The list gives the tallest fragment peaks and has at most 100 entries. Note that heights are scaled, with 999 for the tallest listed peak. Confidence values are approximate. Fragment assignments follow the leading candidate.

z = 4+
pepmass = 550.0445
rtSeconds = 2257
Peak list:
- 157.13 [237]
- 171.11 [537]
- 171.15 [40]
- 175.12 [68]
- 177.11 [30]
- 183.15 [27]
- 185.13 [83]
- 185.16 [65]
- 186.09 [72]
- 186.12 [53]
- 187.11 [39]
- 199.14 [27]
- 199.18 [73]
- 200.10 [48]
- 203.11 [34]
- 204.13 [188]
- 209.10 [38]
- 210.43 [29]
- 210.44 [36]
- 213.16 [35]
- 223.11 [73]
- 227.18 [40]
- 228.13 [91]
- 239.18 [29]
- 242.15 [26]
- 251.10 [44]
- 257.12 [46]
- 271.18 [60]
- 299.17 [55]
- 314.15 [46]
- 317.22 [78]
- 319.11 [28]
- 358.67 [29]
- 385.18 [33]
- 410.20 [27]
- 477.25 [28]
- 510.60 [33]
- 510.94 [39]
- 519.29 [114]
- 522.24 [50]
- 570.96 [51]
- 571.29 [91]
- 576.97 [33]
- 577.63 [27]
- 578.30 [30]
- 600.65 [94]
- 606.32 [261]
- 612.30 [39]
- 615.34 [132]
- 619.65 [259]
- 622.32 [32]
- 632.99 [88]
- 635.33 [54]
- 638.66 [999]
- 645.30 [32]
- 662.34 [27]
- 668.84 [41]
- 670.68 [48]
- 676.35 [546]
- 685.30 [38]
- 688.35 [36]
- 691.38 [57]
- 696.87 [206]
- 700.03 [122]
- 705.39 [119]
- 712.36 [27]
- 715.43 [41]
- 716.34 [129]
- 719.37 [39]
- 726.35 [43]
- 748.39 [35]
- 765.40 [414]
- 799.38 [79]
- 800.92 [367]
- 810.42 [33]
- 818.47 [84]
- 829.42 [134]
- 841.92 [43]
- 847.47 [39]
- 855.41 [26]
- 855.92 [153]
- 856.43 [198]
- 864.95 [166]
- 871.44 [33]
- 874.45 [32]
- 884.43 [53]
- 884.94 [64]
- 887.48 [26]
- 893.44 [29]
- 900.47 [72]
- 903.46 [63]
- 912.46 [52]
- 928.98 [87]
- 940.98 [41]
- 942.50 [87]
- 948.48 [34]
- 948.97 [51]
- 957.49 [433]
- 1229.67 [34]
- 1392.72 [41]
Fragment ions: 157.13: internal AL-28 | 171.11: b2 | 185.13: internal AL | 186.09: internal GGA | 186.12: y2-18 | 187.11: y2-17 | 200.10: internal AQ | 204.13: y2 | 209.10: internal AH | 228.13: internal LGG | 242.15: internal ALG | 257.12: internal GAQ | 299.17: internal ALGG | 314.15: internal GGAQ | 317.22: y3 | 477.25: y4 | 510.60: y13^3+ | 510.94: y13^3+ M+1 | 576.97: y15^3+ | 578.30: y5 | 600.65: y16^3+ | 615.34: y11^2+ | 619.65: y17^3+ | 638.66: y18^3+ | 676.35: y19^3+ | 688.35: y12-17^2+ | 691.38: y6 | 696.87: y12^2+ | 700.03: y20^3+ | 765.40: y13^2+ | 800.92: y14^2+ | 856.43: y15-17^2+ | 864.95: y15^2+ | 900.47: y16^2+ | 903.46: y8 | 928.98: y17^2+ | 940.98: b18^2+ | 948.48: y18-18^2+ | 948.97: y18-17^2+ | 957.49: y18^2+ | 1229.67: y11 | 1392.72: y12
Sequence: VALGGAQAHYGIRPDLTC[Carbamidomethyl]LGK
Probability correct: 0.99
Close rivals: none found
Precursor mass error: +0.7 ppm; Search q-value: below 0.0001; Neutral mass: 2196.149 Da
Looks chimeric with: KWDSQAILVSGTVSR (3+, m/z 549.63): 175.12: y1 | 519.29: y5 | 606.32: y6 | 645.30: b5 | 705.39: y7 | 716.34: b6 | 818.47: y8 | 829.42: b7 | 942.50: b8

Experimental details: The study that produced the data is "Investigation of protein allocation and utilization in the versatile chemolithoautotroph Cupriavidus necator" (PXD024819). Organism: Cupriavidus necator H16. The protease here was trypsin. Instrument: Q Exactive HF, HCD.